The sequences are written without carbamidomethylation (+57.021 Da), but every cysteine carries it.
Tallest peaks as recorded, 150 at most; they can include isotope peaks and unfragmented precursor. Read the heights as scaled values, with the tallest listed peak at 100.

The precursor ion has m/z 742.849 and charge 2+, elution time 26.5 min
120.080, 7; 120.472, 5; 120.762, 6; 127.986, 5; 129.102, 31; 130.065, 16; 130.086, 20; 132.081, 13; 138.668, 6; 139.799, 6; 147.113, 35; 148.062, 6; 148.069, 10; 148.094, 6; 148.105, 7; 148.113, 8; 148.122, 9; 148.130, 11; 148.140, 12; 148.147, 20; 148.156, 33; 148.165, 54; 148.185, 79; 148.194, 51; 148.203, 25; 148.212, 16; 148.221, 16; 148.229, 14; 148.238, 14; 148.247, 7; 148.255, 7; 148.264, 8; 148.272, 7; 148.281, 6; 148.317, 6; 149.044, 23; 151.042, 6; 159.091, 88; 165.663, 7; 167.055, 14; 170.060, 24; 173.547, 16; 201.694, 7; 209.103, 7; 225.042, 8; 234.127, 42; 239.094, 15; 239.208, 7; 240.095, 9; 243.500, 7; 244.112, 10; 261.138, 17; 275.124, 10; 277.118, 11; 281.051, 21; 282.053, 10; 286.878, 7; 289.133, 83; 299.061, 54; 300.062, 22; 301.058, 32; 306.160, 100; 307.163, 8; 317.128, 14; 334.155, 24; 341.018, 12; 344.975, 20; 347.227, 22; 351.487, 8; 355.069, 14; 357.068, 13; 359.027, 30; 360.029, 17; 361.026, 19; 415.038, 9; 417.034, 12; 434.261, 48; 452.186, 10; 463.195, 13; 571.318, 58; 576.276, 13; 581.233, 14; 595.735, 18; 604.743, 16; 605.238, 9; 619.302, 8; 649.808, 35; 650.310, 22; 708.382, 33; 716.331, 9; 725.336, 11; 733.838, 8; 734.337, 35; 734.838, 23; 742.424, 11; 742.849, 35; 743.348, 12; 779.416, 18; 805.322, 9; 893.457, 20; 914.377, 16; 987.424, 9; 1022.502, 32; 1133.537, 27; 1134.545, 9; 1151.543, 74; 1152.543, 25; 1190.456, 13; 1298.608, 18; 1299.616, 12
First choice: WFEENAHHSSIK - very strong
Mods: none; Formula: C67H93N19O20; Explained intensity: 43%; Bond coverage: 10 of 11; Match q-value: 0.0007; Order not shown by the fragments: S10-I11
Interpreted peaks:
| m/z | ion |
|---|---|
| 147.113 | y1 |
| 347.227 | y3 |
| 434.261 | y4 |
| 571.318 | y5 |
| 708.382 | y6 |
| 779.416 | y7 |
| 893.457 | y8 |
| 1022.502 | y9 |
| 1151.543 | y10 |
| 576.276 | y10^2 |
| 1298.608 | y11 |
| 649.808 | y11^2 |
| 334.155 | b2 |
| 463.195 | b3 |
| 914.377 | b7 |
| 129.102 | y1-H2O |
| 130.086 | y1-NH3 |
| 1133.537 | y10-H2O |
| 604.743 | b10-NH3^2 |
| 306.160 | a2 |
| 733.838 | p-H2O^2 |
| 734.337 | p-NH3^2 |
| 742.849 | p^2 |
| 452.186 | internal ENAH |
| 120.080 | imm F |
| 159.091 | imm W |
| 307.163 | a2 M+1 |
| 650.310 | y11^2 M+1 |
| 734.838 | p-NH3^2 M+1 |
| 743.348 | p^2 M+1 |
| 1134.545 | y10-H2O M+1 |
| 1152.543 | y10 M+1 |
| 1299.616 | y11 M+1 |

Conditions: For digestion, trypsin was used. Instrument: Orbitrap Fusion.